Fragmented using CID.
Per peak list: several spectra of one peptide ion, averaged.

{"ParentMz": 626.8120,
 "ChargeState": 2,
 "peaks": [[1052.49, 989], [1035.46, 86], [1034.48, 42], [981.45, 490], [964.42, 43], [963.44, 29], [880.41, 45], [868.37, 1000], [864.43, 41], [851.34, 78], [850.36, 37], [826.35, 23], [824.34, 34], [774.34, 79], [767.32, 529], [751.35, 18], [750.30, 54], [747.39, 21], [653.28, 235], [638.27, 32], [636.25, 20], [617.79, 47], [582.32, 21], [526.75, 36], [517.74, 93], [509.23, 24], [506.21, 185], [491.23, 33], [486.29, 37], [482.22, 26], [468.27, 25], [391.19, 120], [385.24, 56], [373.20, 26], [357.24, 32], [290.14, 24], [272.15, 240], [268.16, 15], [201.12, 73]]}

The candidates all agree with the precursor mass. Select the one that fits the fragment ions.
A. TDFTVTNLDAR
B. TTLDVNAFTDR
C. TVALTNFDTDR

C, sequence TVALTNFDTDR. Ion types: b and y; matched: 0 for A, 2 for B and 15 for C.

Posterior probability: 99%
Fragment ions: 290.14 is y2 | 391.19 is y3 | 506.21 is y4 | 653.28 is y5 | 767.32 is y6 | 868.37 is y7 | 981.45 is y8 | 491.23 is y8^2+ | 1052.49 is y9 | 526.75 is y9^2+ | 201.12 is b2 | 272.15 is b3 | 385.24 is b4 | 486.29 is b5 | 747.39 is b7 | 636.25 is y5-NH3 | 750.30 is y6-NH3 | 850.36 is y7-H2O | 851.34 is y7-NH3 | 963.44 is y8-H2O | 964.42 is y8-NH3 | 482.22 is y8-H2O^2+ | 1034.48 is y9-H2O | 1035.46 is y9-NH3 | 517.74 is y9-H2O^2+ | 468.27 is b5-H2O | 582.32 is b6-H2O | 357.24 is a4 | 617.79 is precursor-H2O^2+